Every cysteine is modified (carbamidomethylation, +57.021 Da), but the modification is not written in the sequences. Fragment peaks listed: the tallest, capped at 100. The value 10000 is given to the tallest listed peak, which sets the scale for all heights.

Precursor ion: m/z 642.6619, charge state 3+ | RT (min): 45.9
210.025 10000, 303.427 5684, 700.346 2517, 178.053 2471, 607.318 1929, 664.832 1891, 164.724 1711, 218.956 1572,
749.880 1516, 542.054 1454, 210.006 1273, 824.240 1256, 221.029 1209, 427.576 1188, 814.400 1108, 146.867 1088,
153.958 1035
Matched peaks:
607.318  y12²⁺
664.832  y13²⁺ +D
700.346  y14²⁺ +A
749.880  y15²⁺ +V
814.400  y16²⁺ +E
Call: AVQEVADASETPAPTRAGR
Posterior probability: 90%
Modified residues: none
Chemical formula: C79H132N26O30
Error: +1.9 ppm
Explained intensity: 23%
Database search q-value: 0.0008
Protein: Uncharacterized protein, isoform A (Dvir\GJ10260, B4M4D2)
Position in protein: 3678-3696
Taxon: Drosophila virilis
Measured neutral mass: 1924.964 Da
Order taken from the database: A1-Q3, A8-R19

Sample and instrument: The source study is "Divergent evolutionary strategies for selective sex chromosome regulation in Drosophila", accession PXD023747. The sample is from Drosophila virilis. Sample details: treatment: FLAG pull-down of MSL2vir-FLAG; extract: anti-FLAG affinity purification, on-bead tryptic digest. The peptides result from digestion with trypsin. Setup: Q Exactive HF, HCD.